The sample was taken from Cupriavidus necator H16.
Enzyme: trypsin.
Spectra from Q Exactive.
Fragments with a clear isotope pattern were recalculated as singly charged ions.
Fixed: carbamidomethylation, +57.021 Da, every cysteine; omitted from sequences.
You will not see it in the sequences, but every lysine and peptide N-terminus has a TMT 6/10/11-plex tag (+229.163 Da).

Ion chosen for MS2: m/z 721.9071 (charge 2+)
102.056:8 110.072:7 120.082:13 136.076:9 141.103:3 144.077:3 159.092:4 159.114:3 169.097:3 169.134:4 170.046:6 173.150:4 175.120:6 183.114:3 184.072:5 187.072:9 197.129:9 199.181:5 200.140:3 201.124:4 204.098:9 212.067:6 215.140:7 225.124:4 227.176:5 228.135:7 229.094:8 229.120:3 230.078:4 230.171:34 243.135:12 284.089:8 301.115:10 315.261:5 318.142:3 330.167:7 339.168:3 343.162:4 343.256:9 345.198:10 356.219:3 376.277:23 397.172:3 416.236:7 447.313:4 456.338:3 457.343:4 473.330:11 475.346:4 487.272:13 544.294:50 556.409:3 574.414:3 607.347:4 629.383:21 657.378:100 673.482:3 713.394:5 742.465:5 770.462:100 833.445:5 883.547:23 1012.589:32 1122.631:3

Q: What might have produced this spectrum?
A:
1. DAAGILLEINNA, almost certain, 99%

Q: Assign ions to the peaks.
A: Imm-E = 102.056, y2-NH3 = 187.072, internal-IL-CO = 199.181, internal-IN-CO = 200.140, y2 = 204.098, internal-LE-CO = 215.140, internal-LE-H2O = 225.124, internal-IL = 227.176, internal-IN = 228.135, internal-NN = 229.094, cleaved tag = 230.171, internal-LE = 243.135, y3-NH3 = 301.115, y3 = 318.142, b1 = 345.198, internal-LLE = 356.219, b2 = 416.236, b3 = 487.272, b4 = 544.294, a5 = 629.383, b5 = 657.378, precursor-NH3++ = 713.394, a6 = 742.465, b6 = 770.462, b7 = 883.547, b8 = 1012.589

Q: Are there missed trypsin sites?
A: No missed sites.

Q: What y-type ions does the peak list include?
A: y2 and y3.